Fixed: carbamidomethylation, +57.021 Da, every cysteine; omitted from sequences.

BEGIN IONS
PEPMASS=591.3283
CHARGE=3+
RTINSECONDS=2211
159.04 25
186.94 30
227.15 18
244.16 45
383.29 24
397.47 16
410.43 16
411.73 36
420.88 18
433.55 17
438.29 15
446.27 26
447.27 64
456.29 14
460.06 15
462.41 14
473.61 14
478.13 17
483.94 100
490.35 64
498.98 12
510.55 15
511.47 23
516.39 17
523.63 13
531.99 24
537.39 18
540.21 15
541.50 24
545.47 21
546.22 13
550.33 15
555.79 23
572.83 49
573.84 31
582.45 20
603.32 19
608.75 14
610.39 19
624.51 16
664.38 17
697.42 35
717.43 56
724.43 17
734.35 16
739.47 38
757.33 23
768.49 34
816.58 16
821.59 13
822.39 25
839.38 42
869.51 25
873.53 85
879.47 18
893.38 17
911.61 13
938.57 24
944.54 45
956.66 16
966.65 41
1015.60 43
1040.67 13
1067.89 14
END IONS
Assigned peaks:
873.53  y8
490.35  y4
717.43  y6
944.54  y9
1015.60  y10
739.47  b8-H2O
446.27  b5
159.04  a2
938.57  b11-H2O
603.32  y5
816.58  y7
956.66  b11
Suggested sequence: SVSATPTLAAGVNLPAFR
Estimated confidence: confident
Alternative assignments: nothing close
Mods: none; Chemical formula: C79H130N22O24; Error: +0.1 ppm; Bond coverage: 8 of 17; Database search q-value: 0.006; Order taken from the database: S1-T5, P6-L8, P15-R18

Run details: Conditions of this sample: run type: fraction series; organism: Candidatus Nanohaloarchaeum antarcticus with Halorubrum lacusprofundi (enrichment co-culture); material: cells (whole cell protein extract); extract: SDS-PAGE gel slice, in-gel trypsin digest; fraction: gel slice 95-175 kDa. Protein cleavage by trypsin. Which instrument? Orbitrap Fusion Lumos. Low-resolution MS/MS; allow 0.5 m/z on fragment masses.